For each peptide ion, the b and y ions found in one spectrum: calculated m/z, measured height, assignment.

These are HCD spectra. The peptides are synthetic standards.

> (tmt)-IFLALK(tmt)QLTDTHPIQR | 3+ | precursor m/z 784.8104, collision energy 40
moz:175.119 relInt:100.0 ann:y1 / moz:303.178 relInt:7.6 ann:y2 / moz:343.254 relInt:92.4 ann:b1 / moz:416.262 relInt:3.0 ann:y3 / moz:490.323 relInt:42.4 ann:b2 /
moz:513.314 relInt:39.4 ann:y4 / moz:572.897 relInt:16.7 ann:b6++ / moz:603.407 relInt:28.8 ann:b3 / moz:636.926 relInt:19.7 ann:b7++ / moz:650.373 relInt:12.1 ann:y5 /
moz:674.444 relInt:37.9 ann:b4 / moz:693.468 relInt:9.1 ann:b8++ / moz:743.992 relInt:4.5 ann:b9++ / moz:751.421 relInt:83.3 ann:y6 / moz:783.452 relInt:7.6 ann:y11++ /
moz:787.528 relInt:19.7 ann:b5 / moz:801.505 relInt:39.4 ann:b10++ / moz:839.994 relInt:6.1 ann:y12++ / moz:852.029 relInt:15.1 ann:b11++ / moz:866.448 relInt:10.6 ann:y7 /
moz:875.512 relInt:12.1 ann:y13++ / moz:920.558 relInt:6.1 ann:b12++ / moz:932.054 relInt:7.6 ann:y14++ / moz:967.496 relInt:18.2 ann:y8 / moz:1005.589 relInt:12.1 ann:y15++ /
moz:1080.580 relInt:16.7 ann:y9 / moz:1208.638 relInt:16.7 ann:y10

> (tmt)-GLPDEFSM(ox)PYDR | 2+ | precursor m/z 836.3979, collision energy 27
moz:175.119 relInt:76.0 ann:y1 / moz:287.192 relInt:25.0 ann:b1 / moz:290.146 relInt:4.0 ann:y2 / moz:400.276 relInt:100.0 ann:b2 / moz:550.262 relInt:20.0 ann:y4 /
moz:612.355 relInt:71.0 ann:b4 / moz:697.297 relInt:2.0 ann:y5 / moz:741.398 relInt:25.0 ann:b5 / moz:888.466 relInt:11.0 ann:b6 / moz:931.398 relInt:12.0 ann:y7 /
moz:975.498 relInt:7.0 ann:b7 / moz:1060.440 relInt:19.0 ann:y8 / moz:1122.534 relInt:15.0 ann:b8 / moz:1272.520 relInt:33.0 ann:y10 / moz:1497.677 relInt:12.0 ann:b11

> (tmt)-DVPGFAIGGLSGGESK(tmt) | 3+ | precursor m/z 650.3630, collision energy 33
moz:376.276 relInt:39.0 ann:y1 / moz:444.266 relInt:20.0 ann:b2 / moz:463.308 relInt:47.0 ann:y2 / moz:592.350 relInt:10.0 ann:y3 / moz:598.340 relInt:9.0 ann:b4 /
moz:649.372 relInt:30.0 ann:y4 / moz:706.393 relInt:56.0 ann:y5 / moz:745.408 relInt:37.0 ann:b5 / moz:793.425 relInt:54.0 ann:y6 / moz:816.445 relInt:100.0 ann:b6 /
moz:929.529 relInt:22.0 ann:b7 / moz:1020.552 relInt:17.0 ann:y9 / moz:1043.572 relInt:34.0 ann:b9

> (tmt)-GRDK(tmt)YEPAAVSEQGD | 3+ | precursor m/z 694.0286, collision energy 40
moz:134.045 relInt:43.0 ann:y1 / moz:191.066 relInt:23.0 ann:y2 / moz:222.150 relInt:1.0 ann:b2++ / moz:279.664 relInt:5.0 ann:b3++ / moz:319.125 relInt:7.0 ann:y3 /
moz:443.293 relInt:4.0 ann:b2 / moz:458.292 relInt:5.0 ann:b4++ / moz:535.199 relInt:1.0 ann:y5 / moz:539.824 relInt:8.0 ann:b5++ / moz:558.320 relInt:14.0 ann:b3 /
moz:604.345 relInt:52.0 ann:b6++ / moz:652.872 relInt:20.0 ann:b7++ / moz:688.390 relInt:80.0 ann:b8++ / moz:723.909 relInt:100.0 ann:b9++ / moz:773.443 relInt:25.0 ann:b10++ /
moz:816.959 relInt:13.0 ann:b11++ / moz:881.480 relInt:10.0 ann:b12++ / moz:945.510 relInt:1.0 ann:b13++ / moz:1207.684 relInt:4.0 ann:b6 / moz:1446.811 relInt:2.0 ann:b9

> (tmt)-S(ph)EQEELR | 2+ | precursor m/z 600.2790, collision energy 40
moz:175.119 relInt:65.0 ann:y1 / moz:288.203 relInt:100.0 ann:y2 / moz:397.169 relInt:9.0 ann:b1 / moz:417.246 relInt:18.0 ann:y3 / moz:526.211 relInt:3.0 ann:b2 /
moz:546.288 relInt:8.0 ann:y4 / moz:654.270 relInt:8.0 ann:b3 / moz:674.347 relInt:16.0 ann:y5 / moz:783.312 relInt:9.0 ann:b4 / moz:803.389 relInt:9.0 ann:y6 /
moz:912.355 relInt:12.0 ann:b5 / moz:1025.439 relInt:1.0 ann:b6

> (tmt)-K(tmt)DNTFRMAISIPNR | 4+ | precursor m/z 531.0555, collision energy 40
moz:175.119 relInt:100.0 ann:y1 / moz:193.611 relInt:7.0 ann:y3++ / moz:351.731 relInt:72.0 ann:b2++ / moz:386.215 relInt:75.0 ann:y3 / moz:407.577 relInt:23.0 ann:b6+++ /
moz:408.753 relInt:14.0 ann:b3++ / moz:459.276 relInt:56.0 ann:b4++ / moz:474.936 relInt:14.0 ann:b8+++ / moz:499.299 relInt:9.0 ann:y4 / moz:512.630 relInt:18.0 ann:b9+++ /
moz:532.811 relInt:29.0 ann:b5++ / moz:541.641 relInt:56.0 ann:b10+++ / moz:586.331 relInt:76.0 ann:y5 / moz:649.701 relInt:13.0 ann:b13+++ / moz:699.415 relInt:32.0 ann:y6 /
moz:710.380 relInt:45.0 ann:y12++ / moz:711.900 relInt:18.0 ann:b8++ / moz:768.442 relInt:17.0 ann:b9++ / moz:770.452 relInt:25.0 ann:y7 / moz:811.958 relInt:34.0 ann:b10++ /
moz:901.492 relInt:25.0 ann:y8

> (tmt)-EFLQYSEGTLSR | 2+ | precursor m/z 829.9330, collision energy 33
moz:175.119 relInt:54.0 ann:y1 / moz:262.151 relInt:11.0 ann:y2 / moz:359.213 relInt:100.0 ann:b1 / moz:375.235 relInt:7.0 ann:y3 / moz:476.283 relInt:4.0 ann:y4 /
moz:506.281 relInt:60.0 ann:b2 / moz:533.304 relInt:58.0 ann:y5 / moz:619.365 relInt:43.0 ann:b3 / moz:662.347 relInt:6.0 ann:y6 / moz:747.424 relInt:53.0 ann:b4 /
moz:749.379 relInt:20.0 ann:y7 / moz:910.487 relInt:21.0 ann:b5 / moz:912.442 relInt:23.0 ann:y8 / moz:997.519 relInt:10.0 ann:b6 / moz:1040.501 relInt:21.0 ann:y9 /
moz:1126.562 relInt:13.0 ann:b7 / moz:1153.585 relInt:16.0 ann:y10 / moz:1183.583 relInt:5.0 ann:b8 / moz:1284.631 relInt:8.0 ann:b9 / moz:1300.653 relInt:22.0 ann:y11 /
moz:1397.715 relInt:2.0 ann:b10

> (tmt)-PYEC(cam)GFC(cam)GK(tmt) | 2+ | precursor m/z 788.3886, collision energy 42
moz:327.223 relInt:8.0 ann:b1 / moz:376.276 relInt:100.0 ann:y1 / moz:433.297 relInt:49.0 ann:y2 / moz:490.286 relInt:45.0 ann:b2 / moz:593.328 relInt:46.0 ann:y3 /
moz:619.329 relInt:42.0 ann:b3 / moz:740.396 relInt:18.0 ann:y4 / moz:779.360 relInt:25.0 ann:b4 / moz:797.418 relInt:23.0 ann:y5 / moz:836.381 relInt:15.0 ann:b5 /
moz:957.448 relInt:23.0 ann:y6 / moz:983.449 relInt:12.0 ann:b6 / moz:1249.554 relInt:8.0 ann:y8

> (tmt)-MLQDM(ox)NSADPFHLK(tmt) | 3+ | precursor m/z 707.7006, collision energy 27
moz:313.713 relInt:40.9 ann:y3++ / moz:376.276 relInt:27.3 ann:y1 / moz:387.247 relInt:4.5 ann:y4++ / moz:435.774 relInt:100.0 ann:y5++ / moz:489.360 relInt:31.8 ann:y2 /
moz:493.287 relInt:9.1 ann:y6++ / moz:602.353 relInt:4.5 ann:b3 / moz:626.419 relInt:18.2 ann:y3 / moz:702.861 relInt:9.1 ann:y10++ / moz:717.380 relInt:13.6 ann:b4 /
moz:816.871 relInt:4.5 ann:b12++ / moz:870.540 relInt:13.6 ann:y5 / moz:1251.555 relInt:13.6 ann:b9

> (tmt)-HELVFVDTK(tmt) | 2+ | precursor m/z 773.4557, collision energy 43
moz:367.229 relInt:58.0 ann:b1 / moz:376.276 relInt:26.0 ann:y1 / moz:469.281 relInt:3.0 ann:y6++ / moz:477.323 relInt:75.0 ann:y2 / moz:496.272 relInt:100.0 ann:b2 /
moz:592.350 relInt:20.0 ann:y3 / moz:609.356 relInt:64.0 ann:b3 / moz:691.419 relInt:14.0 ann:y4 / moz:708.424 relInt:31.0 ann:b4 / moz:838.487 relInt:18.0 ann:y5 /
moz:855.493 relInt:18.0 ann:b5 / moz:937.556 relInt:7.0 ann:y6 / moz:954.561 relInt:3.0 ann:b6 / moz:1050.640 relInt:5.0 ann:y7 / moz:1069.588 relInt:7.0 ann:b7 /
moz:1179.682 relInt:3.0 ann:y8

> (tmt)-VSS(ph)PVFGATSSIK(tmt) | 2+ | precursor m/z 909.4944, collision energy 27
moz:329.239 relInt:51.0 ann:b1 / moz:376.276 relInt:50.0 ann:y1 / moz:416.271 relInt:22.0 ann:b2 / moz:489.360 relInt:9.0 ann:y2 / moz:576.392 relInt:9.0 ann:y3 /
moz:583.269 relInt:23.0 ann:b3 / moz:663.424 relInt:16.0 ann:y4 / moz:745.379 relInt:2.0 ann:y12++ / moz:764.472 relInt:15.0 ann:y5 / moz:779.390 relInt:22.0 ann:b5 /
moz:835.509 relInt:11.0 ann:y6 / moz:892.530 relInt:45.0 ann:y7 / moz:926.459 relInt:23.0 ann:b6 / moz:983.480 relInt:4.0 ann:b7 / moz:1039.599 relInt:23.0 ann:y8 /
moz:1054.517 relInt:4.0 ann:b8 / moz:1235.720 relInt:100.0 ann:y10 / moz:1442.713 relInt:2.0 ann:b12 / moz:1489.750 relInt:3.0 ann:y12